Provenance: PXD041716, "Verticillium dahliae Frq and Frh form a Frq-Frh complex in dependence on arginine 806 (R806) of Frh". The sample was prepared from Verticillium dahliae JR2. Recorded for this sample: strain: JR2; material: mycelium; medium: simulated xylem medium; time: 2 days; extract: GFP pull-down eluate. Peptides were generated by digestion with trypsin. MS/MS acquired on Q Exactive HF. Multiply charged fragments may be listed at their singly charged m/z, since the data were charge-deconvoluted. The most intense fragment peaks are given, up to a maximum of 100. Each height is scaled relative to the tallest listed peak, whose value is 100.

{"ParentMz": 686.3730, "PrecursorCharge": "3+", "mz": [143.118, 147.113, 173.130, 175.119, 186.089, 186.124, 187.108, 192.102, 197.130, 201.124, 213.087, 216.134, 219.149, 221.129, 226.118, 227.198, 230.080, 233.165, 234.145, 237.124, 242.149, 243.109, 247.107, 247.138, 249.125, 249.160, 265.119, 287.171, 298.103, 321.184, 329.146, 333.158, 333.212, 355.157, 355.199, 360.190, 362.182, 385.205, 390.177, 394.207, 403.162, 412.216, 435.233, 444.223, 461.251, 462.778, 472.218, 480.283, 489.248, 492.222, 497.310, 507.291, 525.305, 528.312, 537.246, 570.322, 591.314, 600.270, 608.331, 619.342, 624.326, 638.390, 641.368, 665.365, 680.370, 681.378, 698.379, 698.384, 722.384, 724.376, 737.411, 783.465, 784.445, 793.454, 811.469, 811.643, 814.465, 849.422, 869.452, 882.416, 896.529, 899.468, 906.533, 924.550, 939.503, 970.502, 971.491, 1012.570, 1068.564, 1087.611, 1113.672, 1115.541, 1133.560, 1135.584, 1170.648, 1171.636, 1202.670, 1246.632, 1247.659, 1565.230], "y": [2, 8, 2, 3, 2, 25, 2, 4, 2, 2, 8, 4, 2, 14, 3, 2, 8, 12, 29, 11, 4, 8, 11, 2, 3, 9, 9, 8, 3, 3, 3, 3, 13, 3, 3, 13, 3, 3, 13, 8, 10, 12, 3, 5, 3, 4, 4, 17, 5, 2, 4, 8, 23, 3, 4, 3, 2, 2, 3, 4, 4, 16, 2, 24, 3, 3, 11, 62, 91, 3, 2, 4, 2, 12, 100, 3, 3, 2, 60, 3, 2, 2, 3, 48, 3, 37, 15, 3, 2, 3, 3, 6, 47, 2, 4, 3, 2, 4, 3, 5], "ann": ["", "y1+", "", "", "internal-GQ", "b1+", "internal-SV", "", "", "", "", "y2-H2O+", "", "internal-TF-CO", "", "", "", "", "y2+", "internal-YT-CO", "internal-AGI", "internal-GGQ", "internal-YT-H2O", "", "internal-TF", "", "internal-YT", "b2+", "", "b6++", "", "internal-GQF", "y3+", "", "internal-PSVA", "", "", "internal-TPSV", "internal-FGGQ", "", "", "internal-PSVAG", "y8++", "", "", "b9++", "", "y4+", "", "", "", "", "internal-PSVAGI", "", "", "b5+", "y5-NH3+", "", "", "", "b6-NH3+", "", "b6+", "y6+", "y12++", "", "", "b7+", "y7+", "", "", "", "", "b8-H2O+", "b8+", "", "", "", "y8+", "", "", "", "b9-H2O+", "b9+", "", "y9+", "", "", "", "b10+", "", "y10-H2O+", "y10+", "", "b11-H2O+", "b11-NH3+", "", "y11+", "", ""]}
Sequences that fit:
1. (+57.02)-KTPSVAGIIYTFGGQFVSK - toss-up, 55%
2. K(+57.02)TPSVAGIIYTFGGQFVSK - long shot, 35%
These differ only in where the modification sits.
Source protein: ATP citrate synthase (BJF96_g365, A0A2J8D2Y1); Location: 64-82